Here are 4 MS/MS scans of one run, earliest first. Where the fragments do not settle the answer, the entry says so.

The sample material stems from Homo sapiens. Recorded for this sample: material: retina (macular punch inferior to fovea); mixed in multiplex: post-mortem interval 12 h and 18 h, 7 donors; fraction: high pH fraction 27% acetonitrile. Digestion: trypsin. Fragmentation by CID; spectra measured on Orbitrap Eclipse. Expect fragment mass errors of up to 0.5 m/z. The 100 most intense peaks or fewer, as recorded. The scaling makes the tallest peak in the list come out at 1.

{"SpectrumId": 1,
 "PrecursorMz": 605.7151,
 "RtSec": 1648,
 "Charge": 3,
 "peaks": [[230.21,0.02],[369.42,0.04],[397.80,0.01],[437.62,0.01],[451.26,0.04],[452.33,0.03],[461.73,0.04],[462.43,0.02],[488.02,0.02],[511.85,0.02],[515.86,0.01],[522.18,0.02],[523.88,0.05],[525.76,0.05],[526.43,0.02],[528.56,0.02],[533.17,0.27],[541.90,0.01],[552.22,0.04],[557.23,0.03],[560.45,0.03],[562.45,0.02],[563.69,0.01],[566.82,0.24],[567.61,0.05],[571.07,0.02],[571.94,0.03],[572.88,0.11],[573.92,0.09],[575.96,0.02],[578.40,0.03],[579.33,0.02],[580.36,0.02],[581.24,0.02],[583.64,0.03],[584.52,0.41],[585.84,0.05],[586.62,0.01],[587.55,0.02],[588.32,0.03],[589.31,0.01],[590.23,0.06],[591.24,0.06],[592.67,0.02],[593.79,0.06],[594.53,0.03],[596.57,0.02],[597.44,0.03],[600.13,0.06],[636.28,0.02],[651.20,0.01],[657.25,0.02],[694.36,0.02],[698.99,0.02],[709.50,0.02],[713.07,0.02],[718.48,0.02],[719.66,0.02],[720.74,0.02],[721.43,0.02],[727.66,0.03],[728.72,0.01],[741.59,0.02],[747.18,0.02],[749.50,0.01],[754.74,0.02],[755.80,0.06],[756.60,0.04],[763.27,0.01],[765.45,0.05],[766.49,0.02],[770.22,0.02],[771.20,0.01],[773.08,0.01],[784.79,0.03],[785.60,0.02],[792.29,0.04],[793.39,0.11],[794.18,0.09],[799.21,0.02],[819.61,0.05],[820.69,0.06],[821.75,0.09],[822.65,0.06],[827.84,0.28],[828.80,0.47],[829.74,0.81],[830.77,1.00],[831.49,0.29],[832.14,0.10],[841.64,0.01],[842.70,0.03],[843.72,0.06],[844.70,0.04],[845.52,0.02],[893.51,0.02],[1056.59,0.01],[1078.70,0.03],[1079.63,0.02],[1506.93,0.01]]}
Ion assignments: none
Potential peptides: not identified
Observed mass: 1814.123 Da

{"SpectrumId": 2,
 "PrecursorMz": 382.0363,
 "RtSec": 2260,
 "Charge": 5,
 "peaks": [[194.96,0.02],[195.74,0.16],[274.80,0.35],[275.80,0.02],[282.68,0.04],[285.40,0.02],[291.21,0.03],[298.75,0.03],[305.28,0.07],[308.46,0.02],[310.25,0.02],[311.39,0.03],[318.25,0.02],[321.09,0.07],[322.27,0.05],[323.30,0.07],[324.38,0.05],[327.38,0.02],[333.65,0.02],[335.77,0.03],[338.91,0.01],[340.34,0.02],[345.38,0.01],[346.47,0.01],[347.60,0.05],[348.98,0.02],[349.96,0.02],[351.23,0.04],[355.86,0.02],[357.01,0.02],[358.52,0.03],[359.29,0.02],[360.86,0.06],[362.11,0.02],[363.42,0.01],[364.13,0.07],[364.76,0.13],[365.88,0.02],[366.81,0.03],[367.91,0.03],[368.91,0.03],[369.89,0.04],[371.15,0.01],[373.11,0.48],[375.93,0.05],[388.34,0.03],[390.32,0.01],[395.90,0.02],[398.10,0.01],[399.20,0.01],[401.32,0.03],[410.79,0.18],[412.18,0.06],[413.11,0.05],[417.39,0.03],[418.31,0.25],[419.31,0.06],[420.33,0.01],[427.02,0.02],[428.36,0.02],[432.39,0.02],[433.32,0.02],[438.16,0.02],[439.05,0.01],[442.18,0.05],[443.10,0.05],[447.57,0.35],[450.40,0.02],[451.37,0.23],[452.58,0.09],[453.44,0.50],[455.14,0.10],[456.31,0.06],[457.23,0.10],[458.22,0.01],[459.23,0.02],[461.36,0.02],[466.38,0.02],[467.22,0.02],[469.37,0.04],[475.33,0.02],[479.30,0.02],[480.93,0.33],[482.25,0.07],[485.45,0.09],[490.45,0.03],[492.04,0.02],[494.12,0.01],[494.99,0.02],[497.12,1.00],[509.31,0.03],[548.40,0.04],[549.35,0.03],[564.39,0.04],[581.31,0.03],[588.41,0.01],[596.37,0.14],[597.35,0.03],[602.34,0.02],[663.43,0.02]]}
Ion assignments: none
Potential peptides: no reliable match
Observed mass: 1905.145 Da

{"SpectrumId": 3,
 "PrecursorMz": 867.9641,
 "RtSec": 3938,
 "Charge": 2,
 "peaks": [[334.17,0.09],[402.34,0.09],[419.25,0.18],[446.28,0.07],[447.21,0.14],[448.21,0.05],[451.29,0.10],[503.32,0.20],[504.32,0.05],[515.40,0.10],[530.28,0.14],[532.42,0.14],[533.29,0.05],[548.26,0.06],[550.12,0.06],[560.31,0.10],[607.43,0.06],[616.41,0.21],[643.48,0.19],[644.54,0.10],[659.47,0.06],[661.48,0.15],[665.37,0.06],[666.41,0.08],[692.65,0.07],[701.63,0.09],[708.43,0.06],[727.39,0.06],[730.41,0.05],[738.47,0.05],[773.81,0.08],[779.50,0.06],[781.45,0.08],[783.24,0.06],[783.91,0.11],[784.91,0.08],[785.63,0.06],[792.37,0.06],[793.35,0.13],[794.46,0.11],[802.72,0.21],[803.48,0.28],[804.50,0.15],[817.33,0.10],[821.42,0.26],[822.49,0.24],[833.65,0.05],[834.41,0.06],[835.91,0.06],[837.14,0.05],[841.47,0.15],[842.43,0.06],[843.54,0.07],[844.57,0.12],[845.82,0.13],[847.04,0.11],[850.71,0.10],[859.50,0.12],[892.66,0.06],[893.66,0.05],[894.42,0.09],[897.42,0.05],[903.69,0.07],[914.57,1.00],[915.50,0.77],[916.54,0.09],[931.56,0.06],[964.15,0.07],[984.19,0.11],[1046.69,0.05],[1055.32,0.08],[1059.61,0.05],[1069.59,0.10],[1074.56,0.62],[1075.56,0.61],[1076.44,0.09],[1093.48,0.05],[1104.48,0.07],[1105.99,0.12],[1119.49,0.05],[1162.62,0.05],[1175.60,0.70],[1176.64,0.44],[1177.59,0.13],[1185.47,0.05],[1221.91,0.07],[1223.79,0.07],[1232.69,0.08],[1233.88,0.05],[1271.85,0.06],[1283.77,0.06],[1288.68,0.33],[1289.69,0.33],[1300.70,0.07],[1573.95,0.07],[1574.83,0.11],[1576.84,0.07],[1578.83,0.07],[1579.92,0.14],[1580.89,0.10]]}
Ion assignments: none
Potential peptides: unknown
Observed mass: 1733.914 Da

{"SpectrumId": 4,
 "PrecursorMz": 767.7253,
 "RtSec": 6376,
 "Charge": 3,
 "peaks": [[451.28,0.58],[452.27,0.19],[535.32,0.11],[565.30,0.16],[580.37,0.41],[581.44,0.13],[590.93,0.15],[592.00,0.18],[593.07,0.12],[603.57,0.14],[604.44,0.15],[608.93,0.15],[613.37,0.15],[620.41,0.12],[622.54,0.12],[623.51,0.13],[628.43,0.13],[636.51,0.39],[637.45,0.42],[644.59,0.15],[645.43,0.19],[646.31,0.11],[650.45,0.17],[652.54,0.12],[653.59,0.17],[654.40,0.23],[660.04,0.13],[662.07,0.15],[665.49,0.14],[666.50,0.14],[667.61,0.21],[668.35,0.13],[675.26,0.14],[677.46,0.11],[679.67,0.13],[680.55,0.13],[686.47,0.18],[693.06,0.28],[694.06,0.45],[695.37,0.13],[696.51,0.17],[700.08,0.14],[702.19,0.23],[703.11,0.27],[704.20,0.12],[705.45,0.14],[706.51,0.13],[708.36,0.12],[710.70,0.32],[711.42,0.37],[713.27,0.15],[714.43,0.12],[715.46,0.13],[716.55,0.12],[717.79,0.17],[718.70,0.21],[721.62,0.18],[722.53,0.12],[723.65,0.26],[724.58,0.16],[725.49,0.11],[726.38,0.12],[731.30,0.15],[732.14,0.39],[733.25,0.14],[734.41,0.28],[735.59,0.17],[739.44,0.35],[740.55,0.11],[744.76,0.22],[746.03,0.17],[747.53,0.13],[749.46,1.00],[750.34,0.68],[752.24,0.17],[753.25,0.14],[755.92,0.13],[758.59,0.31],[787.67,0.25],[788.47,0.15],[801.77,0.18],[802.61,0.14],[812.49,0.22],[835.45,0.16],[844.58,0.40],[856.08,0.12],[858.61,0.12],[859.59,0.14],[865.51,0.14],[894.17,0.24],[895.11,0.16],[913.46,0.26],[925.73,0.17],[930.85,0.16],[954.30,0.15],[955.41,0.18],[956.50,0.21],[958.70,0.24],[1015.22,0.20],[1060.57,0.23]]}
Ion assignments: none
Potential peptides: no reliable match
Observed mass: 2300.154 Da